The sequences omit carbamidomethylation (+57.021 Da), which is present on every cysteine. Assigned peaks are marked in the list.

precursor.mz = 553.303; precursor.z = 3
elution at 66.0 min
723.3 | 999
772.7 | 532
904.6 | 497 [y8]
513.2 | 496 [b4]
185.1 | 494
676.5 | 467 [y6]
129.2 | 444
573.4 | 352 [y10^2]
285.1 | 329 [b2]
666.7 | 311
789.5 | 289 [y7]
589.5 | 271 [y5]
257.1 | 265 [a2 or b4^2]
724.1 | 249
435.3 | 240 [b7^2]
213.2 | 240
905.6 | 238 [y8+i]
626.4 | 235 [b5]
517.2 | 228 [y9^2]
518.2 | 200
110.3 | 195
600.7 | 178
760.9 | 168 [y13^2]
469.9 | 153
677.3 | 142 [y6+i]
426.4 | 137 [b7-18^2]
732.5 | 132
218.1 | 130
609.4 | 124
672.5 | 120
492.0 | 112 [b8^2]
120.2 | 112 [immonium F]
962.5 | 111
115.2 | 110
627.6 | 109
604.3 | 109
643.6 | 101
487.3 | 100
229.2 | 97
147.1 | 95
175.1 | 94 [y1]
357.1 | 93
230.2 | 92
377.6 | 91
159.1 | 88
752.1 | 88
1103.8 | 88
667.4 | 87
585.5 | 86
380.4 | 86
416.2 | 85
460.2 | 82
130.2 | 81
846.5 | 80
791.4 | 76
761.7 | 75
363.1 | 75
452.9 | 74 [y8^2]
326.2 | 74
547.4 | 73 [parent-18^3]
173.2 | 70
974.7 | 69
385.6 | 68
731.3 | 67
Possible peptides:
1. HFLDLKDLSAETLR - 0.99
Mods: none | Elemental formula: C74H120N20O23 | Calculated monoisotopic mass: 1656.8835 Da | Share of listed intensity explained: 41% | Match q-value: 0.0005 | Stretches of unproven order: L3-D4, A10-L13

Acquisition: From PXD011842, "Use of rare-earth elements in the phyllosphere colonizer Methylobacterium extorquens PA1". The sample derives from Methylorubrum extorquens PA1. Conditions of this sample: strain: PA1; material: bacterial cells. The proteins underwent trypsin digestion. Instrument: Orbitrap Fusion, HCD. Fragment tolerance: 0.5 m/z.